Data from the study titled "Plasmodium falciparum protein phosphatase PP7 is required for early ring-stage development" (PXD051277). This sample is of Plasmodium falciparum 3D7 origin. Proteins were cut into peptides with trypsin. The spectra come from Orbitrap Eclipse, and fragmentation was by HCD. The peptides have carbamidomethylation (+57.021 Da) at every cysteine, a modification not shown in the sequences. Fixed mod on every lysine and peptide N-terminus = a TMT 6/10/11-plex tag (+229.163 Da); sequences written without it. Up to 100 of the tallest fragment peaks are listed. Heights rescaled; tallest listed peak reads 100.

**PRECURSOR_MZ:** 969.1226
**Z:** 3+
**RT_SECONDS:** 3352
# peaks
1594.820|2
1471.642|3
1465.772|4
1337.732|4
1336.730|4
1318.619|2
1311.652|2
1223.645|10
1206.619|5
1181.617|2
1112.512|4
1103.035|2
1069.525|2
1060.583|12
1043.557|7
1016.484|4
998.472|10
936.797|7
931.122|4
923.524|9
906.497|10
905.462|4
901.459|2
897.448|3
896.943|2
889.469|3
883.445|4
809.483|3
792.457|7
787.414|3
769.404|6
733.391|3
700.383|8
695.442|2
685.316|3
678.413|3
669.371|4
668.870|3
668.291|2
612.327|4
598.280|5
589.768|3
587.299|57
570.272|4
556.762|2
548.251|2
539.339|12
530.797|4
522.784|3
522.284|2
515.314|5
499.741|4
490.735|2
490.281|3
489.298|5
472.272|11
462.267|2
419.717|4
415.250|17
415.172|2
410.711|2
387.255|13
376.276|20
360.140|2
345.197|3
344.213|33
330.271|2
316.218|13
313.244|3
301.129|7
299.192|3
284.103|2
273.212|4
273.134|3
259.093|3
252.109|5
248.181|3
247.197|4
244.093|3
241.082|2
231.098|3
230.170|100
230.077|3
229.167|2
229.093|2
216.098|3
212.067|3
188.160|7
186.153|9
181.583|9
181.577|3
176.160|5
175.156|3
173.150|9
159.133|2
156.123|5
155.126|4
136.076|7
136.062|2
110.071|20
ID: NAGDLS[Phospho]NDNTEEIYHNNRYK
Certainty: 85%
Next best: NAGDLSNDNT[Phospho]EEIYHNNRYK 10%
Calculated mass: 2904.3445 Da
Error: +0.5 ppm
Bond coverage: 16 of 19
Organism: Plasmodium falciparum
Neutral mass: 2904.346 Da
Assigned peaks (best match): 230.17 = whole tag, 587.30 = b4, 344.21 = b1, 376.28 = y1, 110.07 = imm. H, 415.25 = b2, 316.22 = a1, 387.26 = a2, 539.34 = y2, 1060.58 = y6, 472.27 = b3, 906.50 = y5-NH3, 998.47 = b8-H3PO4, 1223.65 = y7, 923.52 = y5, 700.38 = b5, 1043.56 = y6-NH3, 792.46 = y4-NH3, 301.13 = int(YH), 136.08 = imm. Y, 769.40 = b6-H3PO4, 1206.62 = y7-NH3, 252.11 = int(HN), 570.27 = b4-NH3, 669.37 = y8 2+ isotope, 905.46 = y12 2+, 1337.73 = y8 isotope, 883.45 = b7-H3PO4, 1336.73 = y8, 1465.77 = y9, 1112.51 = b9-H3PO4, 530.80 = y6 2+, 612.33 = y7 2+, 1471.64 = b12-H3PO4, 809.48 = y4, 668.87 = y8 2+, 231.10 = int(TE), 259.09 = int(EE), 733.39 = y9 2+, 273.13 = int(YH-CO), 244.09 = int(AGD), 678.41 = y3-NH3, 897.45 = y12-NH3 2+ isotope, 216.10 = int(NT), 230.08 = int(ND), 695.44 = y3, 522.28 = y6-NH3 2+, 241.08 = int(EE-H2O), 896.94 = y12-NH3 2+, 462.27 = y5 2+, 1594.82 = y10, 229.09 = int(NN), 360.14 = int(TEE), 415.17 = int(YHN)